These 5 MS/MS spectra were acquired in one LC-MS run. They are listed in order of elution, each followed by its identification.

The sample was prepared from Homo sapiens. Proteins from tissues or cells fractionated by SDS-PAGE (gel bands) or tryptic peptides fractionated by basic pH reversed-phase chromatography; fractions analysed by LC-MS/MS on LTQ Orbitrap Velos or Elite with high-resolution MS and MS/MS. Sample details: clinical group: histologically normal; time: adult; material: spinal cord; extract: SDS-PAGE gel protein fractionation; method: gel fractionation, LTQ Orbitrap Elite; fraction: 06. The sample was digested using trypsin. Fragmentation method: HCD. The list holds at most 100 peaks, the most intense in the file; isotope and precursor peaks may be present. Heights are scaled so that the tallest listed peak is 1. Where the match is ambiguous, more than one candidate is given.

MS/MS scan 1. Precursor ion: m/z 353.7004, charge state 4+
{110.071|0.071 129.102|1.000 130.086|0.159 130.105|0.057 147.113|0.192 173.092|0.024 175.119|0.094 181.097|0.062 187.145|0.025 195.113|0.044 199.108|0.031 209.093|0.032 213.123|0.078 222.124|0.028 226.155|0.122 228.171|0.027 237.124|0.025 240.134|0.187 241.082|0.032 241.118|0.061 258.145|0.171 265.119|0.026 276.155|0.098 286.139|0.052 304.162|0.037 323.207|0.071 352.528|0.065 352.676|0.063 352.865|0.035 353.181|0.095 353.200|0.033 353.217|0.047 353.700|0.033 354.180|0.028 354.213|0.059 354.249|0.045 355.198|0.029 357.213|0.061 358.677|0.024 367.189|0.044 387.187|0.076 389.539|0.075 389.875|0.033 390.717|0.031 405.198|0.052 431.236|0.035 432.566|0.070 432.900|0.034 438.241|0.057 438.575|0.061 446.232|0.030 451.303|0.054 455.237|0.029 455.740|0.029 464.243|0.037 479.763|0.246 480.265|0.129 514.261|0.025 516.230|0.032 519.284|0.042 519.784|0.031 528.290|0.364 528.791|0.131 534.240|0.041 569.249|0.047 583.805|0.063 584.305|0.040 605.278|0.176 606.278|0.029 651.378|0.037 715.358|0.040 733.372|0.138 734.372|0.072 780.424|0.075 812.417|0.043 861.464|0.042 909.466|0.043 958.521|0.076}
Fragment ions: y1 +K (147.113), y2 +E (276.155), y3 +E (405.198), y4 +E (534.240), y5 +A (605.278), y6 +K (733.372), y6++ (367.189), y7 +K (861.464), y7++ (431.236), y8 +P (958.521), y8++ (479.763), y9++ +P (528.290), y11+++ +KE (438.241), b2 +VK (228.171), b3 +E (357.213), y1-H2O (129.102), y1-NH3 (130.086), y2-H2O (258.145), y3-H2O (387.187), y4-H2O (516.230), y6-H2O (715.358), y6-NH3++ (358.677), y9-H2O++ (519.284), y10-H2O++ (583.805), precursor++++ (353.700), internal-PP (195.113), internal-PK (226.155), internal-PPK (323.207), internal-PKK (354.249), internal-KEP (355.198), internal-PPKK (451.303), internal-PPKKAE (651.378), y1-H2O isotope (130.105), y11+++ isotope (438.575), y8++ isotope (480.265), y9-H2O++ isotope (519.784), y9++ isotope (528.791), y10-H2O++ isotope (584.305), y5 isotope (606.278), y6 isotope (734.372)
Ranked matches:
1) VKEPPKKAEEEK (99%)

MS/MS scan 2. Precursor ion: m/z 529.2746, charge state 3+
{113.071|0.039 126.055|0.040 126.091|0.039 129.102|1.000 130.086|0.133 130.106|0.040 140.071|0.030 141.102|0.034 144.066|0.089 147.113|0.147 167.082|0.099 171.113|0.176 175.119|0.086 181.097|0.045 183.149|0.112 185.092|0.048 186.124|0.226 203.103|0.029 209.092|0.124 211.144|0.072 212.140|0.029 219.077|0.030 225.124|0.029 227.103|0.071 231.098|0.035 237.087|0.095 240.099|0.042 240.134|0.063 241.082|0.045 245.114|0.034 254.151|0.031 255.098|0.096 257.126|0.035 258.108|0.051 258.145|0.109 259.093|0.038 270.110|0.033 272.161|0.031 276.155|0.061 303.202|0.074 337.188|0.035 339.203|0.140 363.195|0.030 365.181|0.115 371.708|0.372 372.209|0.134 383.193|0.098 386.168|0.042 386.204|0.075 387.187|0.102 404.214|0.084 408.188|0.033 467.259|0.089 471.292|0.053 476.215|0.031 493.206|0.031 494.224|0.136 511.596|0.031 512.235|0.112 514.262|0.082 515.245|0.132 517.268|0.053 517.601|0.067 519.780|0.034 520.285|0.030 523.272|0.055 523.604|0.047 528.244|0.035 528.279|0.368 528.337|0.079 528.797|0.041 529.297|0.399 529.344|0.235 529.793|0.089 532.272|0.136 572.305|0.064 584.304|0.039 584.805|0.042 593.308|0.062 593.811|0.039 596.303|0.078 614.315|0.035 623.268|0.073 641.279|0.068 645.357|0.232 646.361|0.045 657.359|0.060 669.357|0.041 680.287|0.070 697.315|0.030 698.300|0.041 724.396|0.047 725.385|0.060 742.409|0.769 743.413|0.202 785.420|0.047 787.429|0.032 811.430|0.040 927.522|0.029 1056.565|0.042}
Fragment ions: y1 +K (147.113), y2 +E (276.155), y3 +Q (404.214), y4 +Q (532.272), y5 +L (645.357), y6 +P (742.409), y6++ (371.708), y8 +GK (927.522), y9 +E (1056.565), y10++ +E (593.308), y11++ +K (657.359), y1-H2O (129.102), y1-NH3 (130.086), y2-H2O (258.145), y3-H2O (386.204), y3-NH3 (387.187), y4-H2O (514.262), y4-NH3 (515.245), y6-H2O (724.396), y6-NH3 (725.385), y6-NH3++ (363.195), y9-H2O++ (519.780), y10-H2O++ (584.304), b2-H2O (255.098), b3-H2O (383.193), b4-H2O (512.235), b5-H2O (641.279), b6-H2O (698.300), a1 (144.066), a2 (245.114), precursor-H2O+++ (523.272), internal-PL-CO (183.149), internal-GK (186.124), internal-PL (211.144), internal-EE-CO (231.098), internal-QE-H2O (240.099), internal-EE-H2O (241.082), internal-QQ (257.126), internal-QE (258.108), internal-EE (259.093), internal-PLQ (339.203), internal-QQE (386.168), internal-PLQQ (467.259), internal-PLQQE (596.303), y1-H2O isotope (130.106), y6++ isotope (372.209), y9-H2O++ isotope (520.285), precursor-H2O+++ isotope (523.604), y10-H2O++ isotope (584.805), y10++ isotope (593.811), y5 isotope (646.361), y6 isotope (743.413)
Ranked matches:
1) [+42.0106]-ETKEEGKPLQQEK (99%)

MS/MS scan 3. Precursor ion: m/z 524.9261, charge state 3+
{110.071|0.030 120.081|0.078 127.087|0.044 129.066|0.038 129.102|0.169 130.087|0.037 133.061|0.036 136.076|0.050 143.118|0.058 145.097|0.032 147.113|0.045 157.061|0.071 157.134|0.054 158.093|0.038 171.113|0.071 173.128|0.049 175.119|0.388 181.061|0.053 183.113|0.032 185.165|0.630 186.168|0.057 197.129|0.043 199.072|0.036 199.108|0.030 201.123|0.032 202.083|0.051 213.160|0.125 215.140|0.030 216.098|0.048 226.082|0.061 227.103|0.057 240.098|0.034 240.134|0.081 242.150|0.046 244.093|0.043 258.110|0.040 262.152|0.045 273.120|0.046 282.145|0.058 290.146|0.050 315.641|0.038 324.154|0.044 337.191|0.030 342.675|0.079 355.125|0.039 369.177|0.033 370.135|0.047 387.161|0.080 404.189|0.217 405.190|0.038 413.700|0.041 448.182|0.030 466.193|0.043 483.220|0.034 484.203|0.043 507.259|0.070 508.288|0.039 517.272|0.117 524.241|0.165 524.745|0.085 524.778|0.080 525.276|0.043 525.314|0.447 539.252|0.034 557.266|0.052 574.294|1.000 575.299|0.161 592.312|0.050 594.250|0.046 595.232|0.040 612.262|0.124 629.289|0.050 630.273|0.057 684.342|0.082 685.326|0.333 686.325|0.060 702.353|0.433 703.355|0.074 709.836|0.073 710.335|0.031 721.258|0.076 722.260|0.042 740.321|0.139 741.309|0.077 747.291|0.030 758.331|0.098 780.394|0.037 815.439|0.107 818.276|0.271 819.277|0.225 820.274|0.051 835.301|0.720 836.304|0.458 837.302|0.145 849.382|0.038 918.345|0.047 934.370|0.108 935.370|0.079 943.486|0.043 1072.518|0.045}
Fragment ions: y1 +R (175.119), y2 +D (290.146), y3 +N (404.189), y4 +L (517.272), y5 +G (574.294), y6 +Q (702.353), y7 +L (815.439), y8 +Q (943.486), b2 +[+42.0106]-SN (244.093), b5 +EKE (630.273), b5++ (315.641), b6 +Q (758.331), y1-NH3 (158.093), y2-NH3 (273.120), y3-NH3 (387.161), y5-NH3 (557.266), y6-H2O (684.342), y6-NH3 (685.326), y6-H2O++ (342.675), y10-NH3++ (592.312), b2-H2O (226.082), b3-H2O (355.125), b4-H2O (483.220), b4-NH3 (484.203), b5-H2O (612.262), b6-H2O (740.321), b6-NH3 (741.309), a2 (216.098), internal-GL-CO (143.118), internal-GL (171.113), internal-EQ-H2O (240.098), internal-QL (242.150), internal-EQ (258.110), y3 isotope (405.190), y5 isotope (575.299), y6-NH3 isotope (686.325), y6 isotope (703.355)
Ranked matches:
1) [+42.0106]-SNEKEQLQGLNDR (99%)

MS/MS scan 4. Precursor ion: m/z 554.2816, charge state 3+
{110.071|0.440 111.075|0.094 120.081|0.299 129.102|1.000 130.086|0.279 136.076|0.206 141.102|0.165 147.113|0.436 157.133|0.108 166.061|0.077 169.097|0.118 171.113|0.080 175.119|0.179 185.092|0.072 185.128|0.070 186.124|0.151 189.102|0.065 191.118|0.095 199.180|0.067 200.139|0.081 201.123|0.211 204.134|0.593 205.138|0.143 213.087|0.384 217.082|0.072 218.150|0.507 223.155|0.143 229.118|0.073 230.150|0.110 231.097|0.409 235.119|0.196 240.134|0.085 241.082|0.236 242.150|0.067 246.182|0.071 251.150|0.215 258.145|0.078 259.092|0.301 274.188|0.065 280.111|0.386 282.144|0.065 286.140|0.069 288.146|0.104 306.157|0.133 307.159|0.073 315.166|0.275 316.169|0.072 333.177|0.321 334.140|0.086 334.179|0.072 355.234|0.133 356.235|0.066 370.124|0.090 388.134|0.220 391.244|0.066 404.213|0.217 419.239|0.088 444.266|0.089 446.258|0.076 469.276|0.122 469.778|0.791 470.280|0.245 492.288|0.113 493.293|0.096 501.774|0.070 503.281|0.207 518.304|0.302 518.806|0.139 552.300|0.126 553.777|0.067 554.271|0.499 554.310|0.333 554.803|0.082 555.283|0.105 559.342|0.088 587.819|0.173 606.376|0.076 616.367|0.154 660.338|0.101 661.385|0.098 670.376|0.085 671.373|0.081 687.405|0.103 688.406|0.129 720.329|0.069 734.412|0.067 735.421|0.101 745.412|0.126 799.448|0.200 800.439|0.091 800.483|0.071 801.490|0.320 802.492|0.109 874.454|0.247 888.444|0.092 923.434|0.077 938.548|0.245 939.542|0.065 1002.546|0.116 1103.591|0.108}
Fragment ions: y1 +K (147.113), y2 +A (218.150), y3 +D (333.177), y4 +A (404.213), y5 +V (503.281), y6 +L (616.367), y7 +E (745.412), y8 +E (874.454), y9 +K (1002.546), y9++ (501.774), y10 +T (1103.591), y10++ (552.300), y11++ +A (587.819), b2 +[+42.0106]-SE (259.092), b3 +E (388.134), y1-H2O (129.102), y1-NH3 (130.086), y2-H2O (200.139), y2-NH3 (201.123), y3-H2O (315.166), b2-H2O (241.082), b3-H2O (370.124), a2 (231.097), internal-VAD (286.140), y3-H2O isotope (316.169), y3 isotope (334.179)
Ranked matches:
1) [+42.0106]-SEEVATKEELVADAK (99%)

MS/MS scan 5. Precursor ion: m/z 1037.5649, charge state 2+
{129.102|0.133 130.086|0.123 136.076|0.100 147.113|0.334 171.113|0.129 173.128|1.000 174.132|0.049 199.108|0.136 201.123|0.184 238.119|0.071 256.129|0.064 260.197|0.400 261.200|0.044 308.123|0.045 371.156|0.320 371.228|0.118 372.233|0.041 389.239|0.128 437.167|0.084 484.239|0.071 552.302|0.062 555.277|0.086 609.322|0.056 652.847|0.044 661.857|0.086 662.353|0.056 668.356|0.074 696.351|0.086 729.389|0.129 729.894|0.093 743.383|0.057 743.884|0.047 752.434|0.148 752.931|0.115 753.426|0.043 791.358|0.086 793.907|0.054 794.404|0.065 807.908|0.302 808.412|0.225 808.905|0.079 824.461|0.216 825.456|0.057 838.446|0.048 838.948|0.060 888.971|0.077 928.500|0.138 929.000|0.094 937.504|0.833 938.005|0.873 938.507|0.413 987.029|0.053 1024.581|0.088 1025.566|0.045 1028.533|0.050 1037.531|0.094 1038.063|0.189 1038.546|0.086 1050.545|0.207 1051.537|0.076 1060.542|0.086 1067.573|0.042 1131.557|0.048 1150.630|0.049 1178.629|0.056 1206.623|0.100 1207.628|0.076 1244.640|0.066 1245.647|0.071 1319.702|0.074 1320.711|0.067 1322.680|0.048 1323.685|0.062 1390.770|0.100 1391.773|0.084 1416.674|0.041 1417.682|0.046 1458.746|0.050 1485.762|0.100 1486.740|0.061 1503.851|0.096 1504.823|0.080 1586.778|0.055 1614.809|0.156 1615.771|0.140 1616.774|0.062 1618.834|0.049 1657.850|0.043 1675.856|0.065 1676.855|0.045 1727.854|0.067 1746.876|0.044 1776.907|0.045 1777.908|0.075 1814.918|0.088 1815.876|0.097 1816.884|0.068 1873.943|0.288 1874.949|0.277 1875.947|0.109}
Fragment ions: y1 +K (147.113), y2 +I (260.197), y3 +E (389.239), y4 +Y (552.302), y5 +G (609.322), y6 +S (696.351), y10 (1050.545), y13 +ALR (1390.770), y14 +L (1503.851), y14++ (752.434), y16++ +GD (838.446), y17++ +T (888.971), y18++ +P (937.504), y19++ +V (987.029), b2 +TV (201.123), b10 (1024.581), b18 (1814.918), y1-H2O (129.102), y1-NH3 (130.086), y3-H2O (371.228), y18-H2O++ (928.500), b16-H2O (1504.823), a2 (173.128), internal-PT-CO (171.113), internal-PT (199.108), internal-PTG-H2O (238.119), internal-PTG (256.129), internal-SGY (308.123), internal-PTGD (371.156), internal-SGYE (437.167), internal-PTGDL (484.239), internal-PTGDLA (555.277), Y immonium (136.076), a2 isotope (174.132), y2 isotope (261.200), y3-H2O isotope (372.233), y14++ isotope (752.931), y14++ 2nd isotope (753.426), y16++ isotope (838.948), y18-H2O++ isotope (929.000), y18++ isotope (938.005), y18++ 2nd isotope (938.507), y13 isotope (1391.773)
Ranked matches:
1) TVPTGDLALRPGTVSGYEIK (99%)